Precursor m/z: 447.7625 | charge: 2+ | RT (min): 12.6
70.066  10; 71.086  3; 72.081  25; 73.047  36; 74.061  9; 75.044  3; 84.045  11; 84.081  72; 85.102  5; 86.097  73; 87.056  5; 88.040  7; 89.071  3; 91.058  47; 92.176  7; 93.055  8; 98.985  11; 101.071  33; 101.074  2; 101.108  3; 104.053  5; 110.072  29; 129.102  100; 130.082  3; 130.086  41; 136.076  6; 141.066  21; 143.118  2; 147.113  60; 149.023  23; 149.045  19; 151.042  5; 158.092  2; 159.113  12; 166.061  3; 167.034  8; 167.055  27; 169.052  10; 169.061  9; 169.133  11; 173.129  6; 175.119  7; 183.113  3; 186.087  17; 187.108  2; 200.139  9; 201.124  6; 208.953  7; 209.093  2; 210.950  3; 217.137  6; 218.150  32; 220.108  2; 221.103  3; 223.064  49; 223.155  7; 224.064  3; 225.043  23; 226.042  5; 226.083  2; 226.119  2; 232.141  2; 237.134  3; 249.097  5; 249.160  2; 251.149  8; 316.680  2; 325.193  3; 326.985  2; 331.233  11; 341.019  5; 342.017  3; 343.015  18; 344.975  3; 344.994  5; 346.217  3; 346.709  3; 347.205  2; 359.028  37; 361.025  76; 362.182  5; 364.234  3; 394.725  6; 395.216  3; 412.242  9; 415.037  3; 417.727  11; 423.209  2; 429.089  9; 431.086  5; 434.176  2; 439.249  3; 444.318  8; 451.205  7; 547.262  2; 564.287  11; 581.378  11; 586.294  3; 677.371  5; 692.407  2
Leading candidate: ANQHLIAK
ID confidence: secure
PTMs: none
Chemical formula: C39H67N13O11
Calculated monoisotopic mass: 893.5083 Da
Error: +2.4 ppm
Protein: Bisucaberin biosynthesis protein C (bibC, B6EP94)
Position in protein: 225-232
Protein's organism: Aliivibrio salmonicida
Peaks accounted for: 129.102 is y1-H2O | 86.097 is imm L/I | 84.081 is imm K-NH3 | 147.113 is y1 | 130.086 is y1-NH3 | 101.071 is imm Q | 218.150 is y2 | 110.072 is imm H | 186.087 is b2 | 84.045 is imm Q-NH3 | 331.233 is y3 | 564.287 is b5 | 581.378 is y5 | 200.139 is y2-H2O | 412.242 is y7++ | 169.061 is b2-NH3 | 444.318 is y4 | 451.205 is b4 | 201.124 is y2-NH3 | 87.056 is imm N | 677.371 is b6 | 439.249 is precursor-NH3++ | 364.234 is int. HLI | 346.709 is y6-NH3++ | 101.108 is imm K | 158.092 is a2 | 692.407 is y6-NH3 | 434.176 is b4-NH3 | 423.209 is a4 | 547.262 is b5-NH3

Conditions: The sample analysed here came from Aliivibrio salmonicida LFI1238. Cultures in minimal medium with 1% beta-chitin harvested at mid-exponential phase; supernatant, pellet and chitin-bound fractions; BugBuster lysis, TCA precipitation, short SDS-gel cleanup, in-gel trypsin digestion, C18 ZipTip; label-free LC-MS/MS on Q Exactive. The sample: strain: LFI1238; medium: minimal medium with 1% beta-chitin as sole carbon source; time: mid-exponential phase. The digest was prepared with trypsin. Spectra were recorded on Q Exactive using HCD fragmentation.